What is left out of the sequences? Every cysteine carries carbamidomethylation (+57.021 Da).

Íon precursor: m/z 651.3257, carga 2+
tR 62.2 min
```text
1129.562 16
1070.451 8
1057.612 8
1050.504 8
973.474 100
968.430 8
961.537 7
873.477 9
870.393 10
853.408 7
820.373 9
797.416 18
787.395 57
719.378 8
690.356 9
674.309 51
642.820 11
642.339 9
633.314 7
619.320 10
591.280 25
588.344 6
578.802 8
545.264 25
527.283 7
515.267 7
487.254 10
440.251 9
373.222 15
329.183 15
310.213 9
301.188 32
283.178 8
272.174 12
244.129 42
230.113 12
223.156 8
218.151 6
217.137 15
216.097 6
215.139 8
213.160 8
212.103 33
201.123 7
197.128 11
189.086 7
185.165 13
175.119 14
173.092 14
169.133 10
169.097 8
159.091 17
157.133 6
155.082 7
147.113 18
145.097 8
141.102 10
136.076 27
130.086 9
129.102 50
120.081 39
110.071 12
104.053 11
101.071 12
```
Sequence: ATGVWLEGDTPR (confidence 99%)
Monoisotopic mass: 1300.6412 Da
Matched intensity: 44%
Fragment ions: y1 (175.119), y2 (272.174), y3 (373.222), y5 (545.264), y6 (674.309), y7 (787.395), y8 (973.474), y10 (1129.562), b2 (173.092), b3 (230.113), b4 (329.183), b5 (515.267), b2-H2O (155.082), b3-H2O (212.103), a2 (145.097), a4 (301.188), prec-NH3(2+) (642.820), imm. W (159.091)

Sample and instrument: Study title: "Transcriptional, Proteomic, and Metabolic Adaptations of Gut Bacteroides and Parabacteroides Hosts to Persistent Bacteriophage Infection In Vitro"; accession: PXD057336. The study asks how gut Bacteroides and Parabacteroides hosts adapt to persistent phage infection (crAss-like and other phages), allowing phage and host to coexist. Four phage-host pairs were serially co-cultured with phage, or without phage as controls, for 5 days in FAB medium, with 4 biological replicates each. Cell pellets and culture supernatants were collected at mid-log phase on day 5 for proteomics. The digesting enzyme was trypsin. The instrument in this experiment was Orbitrap Exploris 480; ions were fragmented by HCD.